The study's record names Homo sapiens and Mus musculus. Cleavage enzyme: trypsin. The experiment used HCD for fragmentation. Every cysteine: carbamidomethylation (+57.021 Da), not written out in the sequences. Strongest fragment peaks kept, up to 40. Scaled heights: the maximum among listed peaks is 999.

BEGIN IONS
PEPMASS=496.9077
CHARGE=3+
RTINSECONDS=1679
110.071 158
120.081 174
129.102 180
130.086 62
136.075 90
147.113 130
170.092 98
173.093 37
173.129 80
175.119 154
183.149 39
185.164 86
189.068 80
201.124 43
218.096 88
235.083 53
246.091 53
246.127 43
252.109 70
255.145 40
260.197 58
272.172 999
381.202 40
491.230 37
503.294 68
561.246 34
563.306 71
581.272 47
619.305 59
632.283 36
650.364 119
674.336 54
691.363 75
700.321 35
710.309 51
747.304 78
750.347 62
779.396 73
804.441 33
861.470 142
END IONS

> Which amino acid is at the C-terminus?
K, that is, lysine.

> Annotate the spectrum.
{"y1": 147.113, "y4": 503.294, "y5": 650.364, "y10²⁺": 619.305, "b2": 252.109, "b5": 581.272, "b6": 710.309, "y1-H2O": 129.102, "y1-NH3": 130.086, "y2-NH3": 201.124, "y6-H2O²⁺": 381.202, "b2-NH3": 235.083, "p-NH3³⁺": 491.230, "imm(H)": 110.071, "imm(F)": 120.081}

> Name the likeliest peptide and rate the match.
  NHSLEEEFERAK (confidence 0.99)

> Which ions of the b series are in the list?
b2, b5 and b6.